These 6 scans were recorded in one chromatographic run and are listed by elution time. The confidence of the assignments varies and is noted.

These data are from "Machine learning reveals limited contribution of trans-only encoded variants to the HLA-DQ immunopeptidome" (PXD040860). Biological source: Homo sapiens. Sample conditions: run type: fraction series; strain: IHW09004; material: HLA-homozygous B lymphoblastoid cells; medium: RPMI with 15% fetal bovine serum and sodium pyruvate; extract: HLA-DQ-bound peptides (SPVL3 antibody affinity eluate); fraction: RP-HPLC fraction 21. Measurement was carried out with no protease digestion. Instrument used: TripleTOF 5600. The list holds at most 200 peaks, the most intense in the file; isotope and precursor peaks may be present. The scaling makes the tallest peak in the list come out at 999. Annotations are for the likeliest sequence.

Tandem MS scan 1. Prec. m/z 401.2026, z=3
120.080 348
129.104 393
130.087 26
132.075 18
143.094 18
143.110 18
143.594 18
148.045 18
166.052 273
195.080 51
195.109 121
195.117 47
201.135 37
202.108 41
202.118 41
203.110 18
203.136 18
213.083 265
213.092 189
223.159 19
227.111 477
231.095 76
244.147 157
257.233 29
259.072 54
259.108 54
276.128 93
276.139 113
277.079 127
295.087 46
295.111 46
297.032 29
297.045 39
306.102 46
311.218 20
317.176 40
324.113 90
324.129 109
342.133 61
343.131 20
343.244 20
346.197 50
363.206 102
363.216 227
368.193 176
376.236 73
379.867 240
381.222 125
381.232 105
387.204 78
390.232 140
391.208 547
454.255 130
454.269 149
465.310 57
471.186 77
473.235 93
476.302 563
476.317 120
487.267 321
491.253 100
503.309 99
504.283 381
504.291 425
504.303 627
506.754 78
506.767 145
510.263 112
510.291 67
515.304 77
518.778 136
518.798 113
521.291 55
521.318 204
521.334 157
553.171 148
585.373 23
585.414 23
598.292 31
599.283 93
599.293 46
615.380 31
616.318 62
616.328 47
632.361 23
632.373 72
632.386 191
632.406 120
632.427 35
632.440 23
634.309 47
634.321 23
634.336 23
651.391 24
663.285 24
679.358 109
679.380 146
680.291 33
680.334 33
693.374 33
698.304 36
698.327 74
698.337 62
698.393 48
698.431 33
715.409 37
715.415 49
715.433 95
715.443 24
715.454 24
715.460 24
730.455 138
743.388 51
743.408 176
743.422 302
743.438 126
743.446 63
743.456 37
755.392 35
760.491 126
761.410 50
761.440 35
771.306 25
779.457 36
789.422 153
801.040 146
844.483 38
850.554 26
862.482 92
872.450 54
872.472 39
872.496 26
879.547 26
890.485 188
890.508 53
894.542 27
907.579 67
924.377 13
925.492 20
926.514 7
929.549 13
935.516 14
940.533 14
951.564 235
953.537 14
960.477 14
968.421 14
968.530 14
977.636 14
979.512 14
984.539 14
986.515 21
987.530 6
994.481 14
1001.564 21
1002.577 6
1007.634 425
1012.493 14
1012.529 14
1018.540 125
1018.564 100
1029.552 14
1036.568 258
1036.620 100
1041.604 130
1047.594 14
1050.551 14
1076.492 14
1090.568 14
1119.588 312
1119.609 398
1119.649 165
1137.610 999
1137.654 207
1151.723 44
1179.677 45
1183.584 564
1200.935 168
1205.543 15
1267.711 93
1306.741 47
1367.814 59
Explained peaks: 166.05 [y1 +M[Oxidation]], 698.33 [y5], 391.21 [b3 +SRF], 504.29 [b4 +I], 632.39 [b5 +K], 779.46 [b6 +F], 390.23 [b6++], 454.26 [b7++ +Q], 1036.57 [b8 +E], 518.78 [b8++], 231.10 [y2-CH4SO], 277.08 [y2-H2O], 634.32 [y5-CH4SO], 227.11 [b2-NH3], 487.27 [b4-NH3], 761.44 [b6-H2O], 381.22 [b6-H2O++], 890.49 [b7-NH3], 1018.54 [b8-H2O], 510.26 [b8-NH3++], 363.22 [a3], 120.08 [immonium F]
Hits:
1. SRFIKFQEM[Oxidation] | 85%
2. anything else | 15%
Modifications: oxidation on M9
Formula: C54H84N14O15S
Precursor neutral mass: 1200.586 Da

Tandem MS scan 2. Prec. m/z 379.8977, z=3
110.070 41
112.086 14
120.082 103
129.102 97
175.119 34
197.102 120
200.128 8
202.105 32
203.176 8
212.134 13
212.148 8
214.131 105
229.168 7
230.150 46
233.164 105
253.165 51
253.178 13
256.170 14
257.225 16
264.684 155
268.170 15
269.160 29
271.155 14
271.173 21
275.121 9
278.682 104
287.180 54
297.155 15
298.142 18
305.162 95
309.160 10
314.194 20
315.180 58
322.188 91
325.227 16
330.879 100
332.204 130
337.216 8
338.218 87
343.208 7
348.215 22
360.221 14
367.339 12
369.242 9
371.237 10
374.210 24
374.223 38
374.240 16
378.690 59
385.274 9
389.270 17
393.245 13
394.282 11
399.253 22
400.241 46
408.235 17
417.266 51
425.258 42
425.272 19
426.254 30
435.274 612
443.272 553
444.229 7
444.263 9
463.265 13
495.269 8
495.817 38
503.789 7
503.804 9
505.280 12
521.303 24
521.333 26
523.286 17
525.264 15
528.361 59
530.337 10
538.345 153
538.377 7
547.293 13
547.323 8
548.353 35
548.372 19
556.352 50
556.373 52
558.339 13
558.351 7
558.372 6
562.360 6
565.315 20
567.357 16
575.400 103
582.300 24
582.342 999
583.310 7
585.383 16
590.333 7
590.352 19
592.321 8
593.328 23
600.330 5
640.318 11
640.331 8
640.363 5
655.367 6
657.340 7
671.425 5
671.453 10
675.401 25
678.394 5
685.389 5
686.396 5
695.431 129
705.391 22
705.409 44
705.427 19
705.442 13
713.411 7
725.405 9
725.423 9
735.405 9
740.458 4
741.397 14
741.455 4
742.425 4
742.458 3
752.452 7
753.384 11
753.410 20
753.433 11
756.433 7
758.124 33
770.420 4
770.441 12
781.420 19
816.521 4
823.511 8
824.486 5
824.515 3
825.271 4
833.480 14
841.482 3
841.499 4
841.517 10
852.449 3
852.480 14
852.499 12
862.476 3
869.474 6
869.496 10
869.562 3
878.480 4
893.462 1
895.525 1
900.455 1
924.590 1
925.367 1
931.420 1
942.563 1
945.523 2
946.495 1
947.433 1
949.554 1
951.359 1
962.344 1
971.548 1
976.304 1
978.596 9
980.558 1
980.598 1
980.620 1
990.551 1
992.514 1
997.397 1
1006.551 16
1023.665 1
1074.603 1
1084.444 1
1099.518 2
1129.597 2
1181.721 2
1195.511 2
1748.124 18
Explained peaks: 322.19 [y2 +RF], 435.27 [y3 +I], 582.34 [y4 +F], 695.43 [y5 +I], 348.22 [y5++], 823.51 [y6 +K], 214.13 [b2 +GR], 315.18 [b3 +T], 443.27 [b4 +K], 556.35 [b5 +I], 278.68 [b5++], 816.52 [b7 +FI], 305.16 [y2-NH3], 565.32 [y4-NH3], 678.39 [y5-NH3], 197.10 [b2-NH3], 425.26 [b4-H2O], 426.25 [b4-NH3], 538.35 [b5-H2O], 343.21 [b6-H2O++], 400.24 [b7-NH3++], 287.18 [a3], 528.36 [a5], 374.22 [precursor-NH3+++], 230.15 [internal TK], 112.09 [immonium R-NH3], 120.08 [immonium F], 824.52 [y6 13C]
Hits:
1. GRTKIFIRF | 90%
Modifications: none
Formula: C54H88N16O11
Precursor neutral mass: 1136.671 Da

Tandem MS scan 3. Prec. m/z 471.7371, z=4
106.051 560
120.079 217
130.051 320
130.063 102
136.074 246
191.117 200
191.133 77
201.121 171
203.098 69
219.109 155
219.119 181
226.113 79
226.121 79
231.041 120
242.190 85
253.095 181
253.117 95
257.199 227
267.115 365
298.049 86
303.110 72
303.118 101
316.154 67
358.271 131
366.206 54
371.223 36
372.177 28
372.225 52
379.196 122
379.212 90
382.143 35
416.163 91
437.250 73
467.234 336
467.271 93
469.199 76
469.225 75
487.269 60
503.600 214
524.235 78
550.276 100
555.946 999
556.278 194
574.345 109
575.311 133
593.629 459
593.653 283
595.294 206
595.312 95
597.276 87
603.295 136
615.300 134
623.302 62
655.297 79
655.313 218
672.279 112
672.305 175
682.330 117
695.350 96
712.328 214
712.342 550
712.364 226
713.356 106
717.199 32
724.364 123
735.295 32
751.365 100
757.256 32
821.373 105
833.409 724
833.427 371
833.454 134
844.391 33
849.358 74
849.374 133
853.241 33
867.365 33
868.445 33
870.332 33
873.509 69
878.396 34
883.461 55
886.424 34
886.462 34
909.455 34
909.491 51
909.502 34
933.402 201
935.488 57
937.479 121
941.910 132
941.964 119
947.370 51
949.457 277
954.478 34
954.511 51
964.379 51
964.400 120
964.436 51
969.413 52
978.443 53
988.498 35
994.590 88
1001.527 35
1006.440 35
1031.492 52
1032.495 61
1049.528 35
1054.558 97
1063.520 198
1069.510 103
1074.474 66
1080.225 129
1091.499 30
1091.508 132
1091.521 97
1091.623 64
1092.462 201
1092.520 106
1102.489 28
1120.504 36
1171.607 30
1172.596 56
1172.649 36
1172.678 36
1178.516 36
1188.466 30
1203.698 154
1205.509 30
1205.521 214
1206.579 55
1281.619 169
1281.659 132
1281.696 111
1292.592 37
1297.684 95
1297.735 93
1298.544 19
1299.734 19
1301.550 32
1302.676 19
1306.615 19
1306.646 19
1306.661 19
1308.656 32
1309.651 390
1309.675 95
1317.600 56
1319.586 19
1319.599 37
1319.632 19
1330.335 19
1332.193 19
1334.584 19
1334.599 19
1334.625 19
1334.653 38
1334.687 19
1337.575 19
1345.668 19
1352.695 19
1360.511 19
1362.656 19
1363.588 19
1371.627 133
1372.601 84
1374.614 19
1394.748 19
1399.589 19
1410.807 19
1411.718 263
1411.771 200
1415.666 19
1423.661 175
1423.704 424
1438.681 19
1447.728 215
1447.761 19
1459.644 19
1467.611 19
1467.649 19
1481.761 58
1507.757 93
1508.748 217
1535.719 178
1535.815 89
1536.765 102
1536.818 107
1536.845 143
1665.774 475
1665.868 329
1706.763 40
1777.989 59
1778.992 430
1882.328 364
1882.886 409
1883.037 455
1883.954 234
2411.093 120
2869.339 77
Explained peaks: 106.05 [y1 +S], 712.36 [y6], 219.11 [b2 +AF], 575.31 [b5 +LKD], 1172.60 [b9], 1309.65 [b10 +H], 655.31 [b10++], 1423.66 [b11 +N], 712.34 [b11++], 1536.77 [b12 +I], 1665.77 [b13 +E], 833.41 [b13++], 555.95 [b13+++], 593.63 [b14+++ +L], 201.12 [y2-H2O], 695.35 [y6-NH3], 1535.72 [y12-NH3], 1292.59 [b10-NH3], 191.12 [a2], 467.23 [precursor-H2O++++], 120.08 [immonium F], 136.07 [immonium Y], 556.28 [b13+++ 13C]
Hits:
1. AFLKDYYRDHNIELS | 90%
Modifications: none
Formula: C86H126N22O26
Precursor neutral mass: 1882.919 Da

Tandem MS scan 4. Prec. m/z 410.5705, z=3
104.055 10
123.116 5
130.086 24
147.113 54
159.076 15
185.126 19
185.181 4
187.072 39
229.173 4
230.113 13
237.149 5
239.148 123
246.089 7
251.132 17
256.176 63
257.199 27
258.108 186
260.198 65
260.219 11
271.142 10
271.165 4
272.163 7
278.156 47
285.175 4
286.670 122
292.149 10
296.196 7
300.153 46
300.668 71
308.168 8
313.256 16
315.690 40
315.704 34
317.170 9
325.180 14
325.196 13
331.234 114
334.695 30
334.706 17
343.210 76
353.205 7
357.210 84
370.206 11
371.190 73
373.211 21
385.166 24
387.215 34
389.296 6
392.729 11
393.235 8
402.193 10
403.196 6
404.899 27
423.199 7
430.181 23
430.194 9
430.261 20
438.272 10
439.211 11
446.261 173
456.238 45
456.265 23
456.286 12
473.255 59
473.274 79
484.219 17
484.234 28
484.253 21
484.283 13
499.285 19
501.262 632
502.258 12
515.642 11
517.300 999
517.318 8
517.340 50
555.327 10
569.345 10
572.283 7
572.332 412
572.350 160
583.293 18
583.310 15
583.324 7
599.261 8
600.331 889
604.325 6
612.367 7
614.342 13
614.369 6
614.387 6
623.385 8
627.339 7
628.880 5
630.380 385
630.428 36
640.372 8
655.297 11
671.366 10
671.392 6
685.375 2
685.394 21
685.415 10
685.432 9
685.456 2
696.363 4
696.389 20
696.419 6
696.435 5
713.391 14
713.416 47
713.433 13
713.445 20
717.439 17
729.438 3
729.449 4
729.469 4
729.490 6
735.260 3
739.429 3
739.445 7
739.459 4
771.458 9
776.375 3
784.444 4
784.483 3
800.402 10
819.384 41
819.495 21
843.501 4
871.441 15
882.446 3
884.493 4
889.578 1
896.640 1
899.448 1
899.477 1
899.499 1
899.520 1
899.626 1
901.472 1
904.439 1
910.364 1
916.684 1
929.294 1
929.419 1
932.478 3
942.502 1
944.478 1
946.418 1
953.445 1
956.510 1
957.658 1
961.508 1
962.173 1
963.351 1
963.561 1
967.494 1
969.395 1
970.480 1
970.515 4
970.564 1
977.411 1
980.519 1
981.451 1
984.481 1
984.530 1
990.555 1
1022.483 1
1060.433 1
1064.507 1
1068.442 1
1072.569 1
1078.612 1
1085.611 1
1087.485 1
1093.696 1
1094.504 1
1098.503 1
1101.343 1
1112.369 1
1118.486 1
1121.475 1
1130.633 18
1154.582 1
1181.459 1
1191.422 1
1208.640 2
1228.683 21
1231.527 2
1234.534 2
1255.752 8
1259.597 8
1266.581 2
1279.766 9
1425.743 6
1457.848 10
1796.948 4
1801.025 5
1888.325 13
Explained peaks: none made
Hits: unidentified
Precursor neutral mass: 1228.690 Da

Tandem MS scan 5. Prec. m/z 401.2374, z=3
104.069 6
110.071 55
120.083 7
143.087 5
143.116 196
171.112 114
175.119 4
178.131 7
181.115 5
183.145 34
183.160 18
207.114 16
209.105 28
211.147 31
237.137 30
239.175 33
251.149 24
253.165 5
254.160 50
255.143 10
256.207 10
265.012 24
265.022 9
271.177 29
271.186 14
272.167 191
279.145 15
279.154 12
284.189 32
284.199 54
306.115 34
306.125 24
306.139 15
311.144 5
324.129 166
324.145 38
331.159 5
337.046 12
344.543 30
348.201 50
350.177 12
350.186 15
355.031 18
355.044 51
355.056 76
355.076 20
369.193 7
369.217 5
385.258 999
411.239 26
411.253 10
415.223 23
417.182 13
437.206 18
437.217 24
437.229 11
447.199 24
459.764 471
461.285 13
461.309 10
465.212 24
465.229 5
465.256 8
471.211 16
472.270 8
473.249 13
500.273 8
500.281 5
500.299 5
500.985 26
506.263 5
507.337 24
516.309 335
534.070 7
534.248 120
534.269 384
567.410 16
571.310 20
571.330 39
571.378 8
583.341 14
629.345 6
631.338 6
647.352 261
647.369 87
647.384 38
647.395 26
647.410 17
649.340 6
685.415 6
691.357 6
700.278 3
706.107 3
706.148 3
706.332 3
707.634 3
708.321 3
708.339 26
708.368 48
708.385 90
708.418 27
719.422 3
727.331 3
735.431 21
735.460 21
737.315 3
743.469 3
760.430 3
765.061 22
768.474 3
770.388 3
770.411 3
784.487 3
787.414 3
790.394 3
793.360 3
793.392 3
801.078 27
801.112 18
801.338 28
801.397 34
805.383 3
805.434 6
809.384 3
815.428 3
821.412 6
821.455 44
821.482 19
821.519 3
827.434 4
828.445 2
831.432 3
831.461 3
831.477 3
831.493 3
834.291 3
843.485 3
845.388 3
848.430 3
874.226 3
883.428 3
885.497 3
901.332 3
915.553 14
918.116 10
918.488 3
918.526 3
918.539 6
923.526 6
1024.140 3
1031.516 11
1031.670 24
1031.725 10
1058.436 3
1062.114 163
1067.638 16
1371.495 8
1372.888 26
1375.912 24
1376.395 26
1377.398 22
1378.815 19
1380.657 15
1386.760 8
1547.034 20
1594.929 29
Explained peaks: 385.26 [y3 +PRL], 500.28 [y4 +D], 571.31 [y5 +A], 708.39 [y6 +H], 821.46 [y7 +I], 411.24 [y7++], 918.53 [y8 +P], 459.76 [y8++], 516.31 [y9++ +I], 344.54 [y9+++], 171.11 [b2 +GL], 284.20 [b3 +I], 271.18 [y2-NH3], 691.36 [y6-NH3], 143.12 [a2], 256.21 [a3], 209.11 [internal HA], 211.15 [internal IP], 369.19 [internal DPR], 437.22 [internal IHAD], 534.27 [internal PIHAD], 110.07 [immonium H]
Hits:
1. GLIPIHADPRL | 95%
Modifications: none
Formula: C55H92N16O14
Precursor neutral mass: 1200.690 Da

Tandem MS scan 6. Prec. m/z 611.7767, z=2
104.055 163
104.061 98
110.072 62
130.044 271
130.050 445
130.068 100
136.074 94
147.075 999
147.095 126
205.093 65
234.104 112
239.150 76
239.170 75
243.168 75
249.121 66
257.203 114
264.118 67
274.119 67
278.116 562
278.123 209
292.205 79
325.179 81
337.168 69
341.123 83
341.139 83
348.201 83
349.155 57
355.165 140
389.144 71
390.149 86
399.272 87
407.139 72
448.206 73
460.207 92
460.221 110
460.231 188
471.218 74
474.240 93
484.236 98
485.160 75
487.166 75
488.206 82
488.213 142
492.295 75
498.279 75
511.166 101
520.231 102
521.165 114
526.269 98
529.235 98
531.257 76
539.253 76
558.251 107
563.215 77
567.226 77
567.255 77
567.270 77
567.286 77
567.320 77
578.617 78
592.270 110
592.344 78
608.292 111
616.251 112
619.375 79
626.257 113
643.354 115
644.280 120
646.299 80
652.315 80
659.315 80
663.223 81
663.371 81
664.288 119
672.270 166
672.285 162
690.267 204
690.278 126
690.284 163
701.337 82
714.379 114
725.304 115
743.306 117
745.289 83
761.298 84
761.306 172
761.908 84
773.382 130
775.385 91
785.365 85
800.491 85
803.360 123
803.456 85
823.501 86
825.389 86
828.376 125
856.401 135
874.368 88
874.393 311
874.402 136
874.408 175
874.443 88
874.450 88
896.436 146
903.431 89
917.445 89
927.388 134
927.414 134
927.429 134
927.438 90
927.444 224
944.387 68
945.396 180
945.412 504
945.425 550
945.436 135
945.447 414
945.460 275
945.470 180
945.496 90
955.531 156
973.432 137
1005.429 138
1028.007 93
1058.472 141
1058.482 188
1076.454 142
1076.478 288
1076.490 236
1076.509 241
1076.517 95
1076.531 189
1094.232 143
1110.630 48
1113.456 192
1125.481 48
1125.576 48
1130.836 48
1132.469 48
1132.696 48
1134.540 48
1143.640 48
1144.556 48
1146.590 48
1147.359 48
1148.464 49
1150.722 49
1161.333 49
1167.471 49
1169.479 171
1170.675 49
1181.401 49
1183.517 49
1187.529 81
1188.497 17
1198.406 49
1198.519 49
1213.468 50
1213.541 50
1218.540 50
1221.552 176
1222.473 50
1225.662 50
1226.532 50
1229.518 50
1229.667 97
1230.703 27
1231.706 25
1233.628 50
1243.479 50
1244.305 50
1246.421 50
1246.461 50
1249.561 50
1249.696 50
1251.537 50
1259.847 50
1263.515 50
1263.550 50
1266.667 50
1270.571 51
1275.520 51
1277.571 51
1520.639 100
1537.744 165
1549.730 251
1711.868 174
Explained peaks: 147.08 [y1 +Q], 278.12 [y2 +M], 349.16 [y3 +A], 664.29 [y6 +SDL], 355.17 [b4], 761.31 [b8], 874.39 [b9 +L], 945.44 [b10 +A], 1076.48 [b11 +M], 130.05 [y1-NH3], 743.31 [b8-H2O], 927.41 [b10-H2O], 1058.47 [b11-H2O], 488.21 [internal PADGF], 104.06 [immonium M]
Hits:
1. APADGFSDLAMQ | 95%
Modifications: none
Formula: C52H79N13O19S
Precursor neutral mass: 1221.539 Da